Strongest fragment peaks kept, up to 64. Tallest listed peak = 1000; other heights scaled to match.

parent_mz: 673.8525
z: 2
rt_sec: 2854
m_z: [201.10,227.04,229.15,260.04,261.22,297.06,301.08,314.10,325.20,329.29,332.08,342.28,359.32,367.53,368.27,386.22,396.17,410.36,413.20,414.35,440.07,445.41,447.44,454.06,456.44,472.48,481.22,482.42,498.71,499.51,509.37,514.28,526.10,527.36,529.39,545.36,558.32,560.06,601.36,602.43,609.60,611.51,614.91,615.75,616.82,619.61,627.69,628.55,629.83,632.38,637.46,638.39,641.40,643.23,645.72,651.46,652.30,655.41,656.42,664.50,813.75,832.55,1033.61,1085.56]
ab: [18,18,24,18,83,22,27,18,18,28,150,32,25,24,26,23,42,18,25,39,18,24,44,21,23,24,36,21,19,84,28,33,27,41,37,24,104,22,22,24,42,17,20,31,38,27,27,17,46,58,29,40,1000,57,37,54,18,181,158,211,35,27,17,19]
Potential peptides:
#1 M[Oxidation]LALSLPSEGANK [0.45]
Precursor neutral mass: 1345.690 Da
Peak assignments: 261.22 = y2 or b2 | 332.08 = b3 or y3 | 445.41 = b4 | 499.51 = y10-H2O 2+ | 514.28 = b5-H2O | 664.50 = precursor-H2O 2+

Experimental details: Biological source: Arabidopsis thaliana. Experimental condition: material: plasma membrane fraction, GFP-trap co-immunoprecipitate. The protease used was trypsin. MS instrument: LTQ Orbitrap Elite | fragmentation: CID. Fragment tolerance: 0.5 m/z.